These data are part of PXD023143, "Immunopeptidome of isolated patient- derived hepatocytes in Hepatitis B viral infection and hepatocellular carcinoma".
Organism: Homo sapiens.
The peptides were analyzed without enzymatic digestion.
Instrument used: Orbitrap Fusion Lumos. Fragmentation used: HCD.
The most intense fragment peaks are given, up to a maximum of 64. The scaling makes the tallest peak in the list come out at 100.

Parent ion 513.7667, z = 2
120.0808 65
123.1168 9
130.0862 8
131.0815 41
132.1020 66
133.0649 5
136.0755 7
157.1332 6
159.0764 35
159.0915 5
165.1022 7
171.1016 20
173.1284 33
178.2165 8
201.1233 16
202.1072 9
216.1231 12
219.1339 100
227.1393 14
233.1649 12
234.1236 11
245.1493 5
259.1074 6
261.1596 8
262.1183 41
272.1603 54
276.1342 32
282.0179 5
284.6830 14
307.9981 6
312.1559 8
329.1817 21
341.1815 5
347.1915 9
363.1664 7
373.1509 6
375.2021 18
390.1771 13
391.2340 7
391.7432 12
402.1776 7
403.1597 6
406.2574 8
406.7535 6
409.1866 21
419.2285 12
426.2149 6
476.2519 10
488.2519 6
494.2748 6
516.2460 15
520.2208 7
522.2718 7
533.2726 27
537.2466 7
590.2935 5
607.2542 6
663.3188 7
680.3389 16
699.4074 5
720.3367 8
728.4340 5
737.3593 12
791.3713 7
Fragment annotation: y1 +L = 132.1020, y2 +S = 219.1339, y3 +Q = 347.1915, b2 +SA = 159.0764, b3 +I = 272.1603, b4 +F = 419.2285, b5 +N = 533.2726, b6 +F = 680.3389, y2-H2O = 201.1233, y3-H2O = 329.1817, y4-H2O = 476.2519, y5-H2O = 590.2935, y6-H2O = 737.3593, b5-NH3 = 516.2460, b6-NH3 = 663.3188, b7-NH3 = 791.3713, a2 = 131.0815, a4 = 391.2340, int(IF-CO) = 233.1649, int(FN-CO) = 234.1236, int(IF) = 261.1596, int(FN) = 262.1183, int(FQ) = 276.1342, int(FQS) = 363.1664, int(IFN) = 375.2021, int(NFQ) = 390.1771, int(FNF) = 409.1866, int(IFNF) = 522.2718, int(FNFQ) = 537.2466, imm F = 120.0808
Assignment: SAIFNFQSL
Assignment confidence: 99%
Modified residues: none
Chemical formula: C48H71N11O14
Precursor mass error: +0.6 ppm
Bonds covered: 7 of 8
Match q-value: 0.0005
Residues whose order the peaks leave open: S1-A2